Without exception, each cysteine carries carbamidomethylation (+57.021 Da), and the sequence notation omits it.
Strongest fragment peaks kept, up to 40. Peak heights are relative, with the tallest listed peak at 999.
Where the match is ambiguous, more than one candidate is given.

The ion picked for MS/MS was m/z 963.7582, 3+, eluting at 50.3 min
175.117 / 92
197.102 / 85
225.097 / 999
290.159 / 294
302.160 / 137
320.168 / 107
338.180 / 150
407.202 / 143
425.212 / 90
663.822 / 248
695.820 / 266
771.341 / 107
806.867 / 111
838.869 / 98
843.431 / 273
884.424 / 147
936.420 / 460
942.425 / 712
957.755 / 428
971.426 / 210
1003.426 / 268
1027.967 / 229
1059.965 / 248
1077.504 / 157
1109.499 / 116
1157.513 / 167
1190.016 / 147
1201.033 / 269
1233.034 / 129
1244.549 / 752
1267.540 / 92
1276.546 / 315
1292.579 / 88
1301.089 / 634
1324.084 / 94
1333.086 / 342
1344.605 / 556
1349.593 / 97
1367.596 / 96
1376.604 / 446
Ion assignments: 225.097 b2+, 1244.549 y22-CH4SO++, 942.425 precursor-CH4SO+++, 1301.089 y23-CH4SO++, 1344.605 y24-CH4SO++, 1376.604 y24++, 957.755 precursor-H2O+++, 1333.086 y23++, 1276.546 y22++, 843.431 y7+, 1201.033 y21-CH4SO++, 1003.426 y17++, 695.820 y11++, 663.822 y11-CH4SO++, 1059.965 y18++, 1027.967 y18-CH4SO++, 971.426 y17-CH4SO++, 1077.504 y19-CH4SO++, 338.180 b3+, 884.424 b8+, 407.202 b4-H2O+, 1233.034 y21++, 1109.499 y19++, 806.867 y14-CH4SO++, 771.341 b7+, 320.168 b3-H2O+, 838.869 y14++, 1324.084 y23-H2O++, 1267.540 y22-H2O++, 175.117 y1+, 425.212 b4+, 197.102 a2+
Shortlist:
1) HSLSSCVIAEENGDM[+15.9949]ERDYAYTIGR (90%)
Modifications: oxidation on M15
Chemical formula: C119H185N35O45S2
Theoretical neutral mass: 2888.2705 Da
Error: -6.1 ppm
Share of listed intensity explained: 86%
Cleavages seen: 11 of 24
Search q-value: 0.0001

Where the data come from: Digest: trypsin. Precursors were fragmented using HCD; instrument: Orbitrap Fusion Lumos.